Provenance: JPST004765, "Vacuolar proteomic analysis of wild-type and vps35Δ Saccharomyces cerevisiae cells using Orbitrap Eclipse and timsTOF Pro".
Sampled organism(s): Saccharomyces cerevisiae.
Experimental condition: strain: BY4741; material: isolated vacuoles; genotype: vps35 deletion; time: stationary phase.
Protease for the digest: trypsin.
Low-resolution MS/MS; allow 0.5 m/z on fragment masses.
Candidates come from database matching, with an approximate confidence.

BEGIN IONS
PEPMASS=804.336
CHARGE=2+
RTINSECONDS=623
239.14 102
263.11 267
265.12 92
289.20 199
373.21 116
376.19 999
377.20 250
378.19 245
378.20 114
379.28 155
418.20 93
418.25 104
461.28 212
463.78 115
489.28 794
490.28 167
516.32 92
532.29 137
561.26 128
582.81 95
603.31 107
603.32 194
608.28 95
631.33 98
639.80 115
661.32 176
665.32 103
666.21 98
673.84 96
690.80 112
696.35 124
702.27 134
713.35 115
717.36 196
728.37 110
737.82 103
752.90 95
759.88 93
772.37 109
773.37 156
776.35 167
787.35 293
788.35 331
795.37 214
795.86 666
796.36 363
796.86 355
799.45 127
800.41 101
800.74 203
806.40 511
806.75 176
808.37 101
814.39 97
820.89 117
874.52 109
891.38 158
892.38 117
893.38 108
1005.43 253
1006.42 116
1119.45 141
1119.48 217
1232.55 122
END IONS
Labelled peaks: 263.11 -> b2, 289.20 -> y2, 376.19 -> b3, 377.20 -> b3 13C, 418.25 -> y3, 461.28 -> a4, 489.28 -> b4, 490.28 -> b4 13C, 532.29 -> y4, 603.32 -> b5, 661.32 -> y5, 717.36 -> b6, 776.35 -> y6, 795.37 -> prec-18^2, 814.39 -> b7-18, 891.38 -> y7, 1005.43 -> y8, 1006.42 -> y8 13C, 1119.48 -> y9, 1232.55 -> y10
Candidate: M[Oxidation]DLLNNDDENENR
Confidence: 99%
Other possibilities: none
Theoretical neutral mass: 1606.6529 Da
Bonds covered: 10 of 12
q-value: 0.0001
Protein's organism: Saccharomyces cerevisiae
Neutral mass: 1606.657 Da
Residues whose order the peaks leave open: M1-D2, N12-R13